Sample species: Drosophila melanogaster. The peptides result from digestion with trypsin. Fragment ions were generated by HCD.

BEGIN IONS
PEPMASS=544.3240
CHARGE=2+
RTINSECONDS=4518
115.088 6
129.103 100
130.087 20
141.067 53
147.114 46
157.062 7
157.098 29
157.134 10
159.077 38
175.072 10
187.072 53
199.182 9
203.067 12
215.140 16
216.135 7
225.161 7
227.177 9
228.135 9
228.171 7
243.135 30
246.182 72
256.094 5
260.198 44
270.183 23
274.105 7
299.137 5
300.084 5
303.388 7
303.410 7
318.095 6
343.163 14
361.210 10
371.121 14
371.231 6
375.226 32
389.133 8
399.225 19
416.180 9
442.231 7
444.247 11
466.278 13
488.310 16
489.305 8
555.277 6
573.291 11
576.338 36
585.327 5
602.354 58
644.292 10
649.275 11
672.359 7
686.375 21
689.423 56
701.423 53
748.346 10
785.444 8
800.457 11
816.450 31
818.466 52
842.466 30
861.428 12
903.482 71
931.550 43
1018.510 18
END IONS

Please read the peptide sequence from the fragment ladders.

Taking the precursor at m/z 544.3240 with its charge of 2+, we get a neutral mass of 1086.633 Da.

y ions, from the C-terminus, starting at water plus a proton (19.018):
y1 147.114: +128.096 = K
y2 246.182: +99.068 = V
y3 361.210: +115.028 = D
y4 489.305: +128.095 = K
y5 576.338: +87.033 = S
y6 689.423: +113.085 = L/I
y7 818.466: +129.043 = E
y8 931.550: +113.084 = L/I
End of the y ladder to MH+: 156.09 = maybe R, or G + V; order not shown

b series, reading in from the N-terminus, initial value a proton (1.007):
b? 157.098: +156.091 = maybe R, or G + V; order not shown
b? 270.183: +113.085 = L/I
b? 399.225: +129.042 = E
b? 842.466: +443.241 = a gap, left open
Subtracting water and the last b ion from MH+: 227.16 = maybe K + V; order not shown

So far the sequence reads <gap 156.091>LELSKDVK, with masses in place of the unread parts. L stands for leucine or isoleucine, which have the same mass.

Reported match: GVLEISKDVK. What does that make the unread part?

GV weighs 156.090, for the gap of 156.091.
Peptide mass: 1086.628 Da (calculated).

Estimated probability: 99%
Assigned peaks: 129.103: a2+ | 130.087: y1-NH3+ | 147.114: y1+ | 157.098: b2+ | 215.140: internal-LE-CO | 216.135: internal-SK | 228.171: y2-H2O+ | 243.135: internal-LE | 246.182: y2+ | 270.183: b3+ | 361.210: y3+ | 371.231: a4+ | 399.225: b4+ | 444.247: internal-ISKD | 466.278: y8++ | 489.305: y4+ | 576.338: y5+ | 689.423: y6+ | 800.457: y7-H2O+ | 818.466: y7+ | 842.466: b8+ | 931.550: y8+
Likely co-fragmented peptide: ADSDVNIDLK [z=2] - 187.072: b2+ | 260.198: y2+ | 274.105: b3+ | 375.226: y3+ | 389.133: b4+ | 488.310: y4+ | 602.354: y5+ | 701.423: y6+ | 816.450: y7+ | 903.482: y8+ | 1018.510: y9+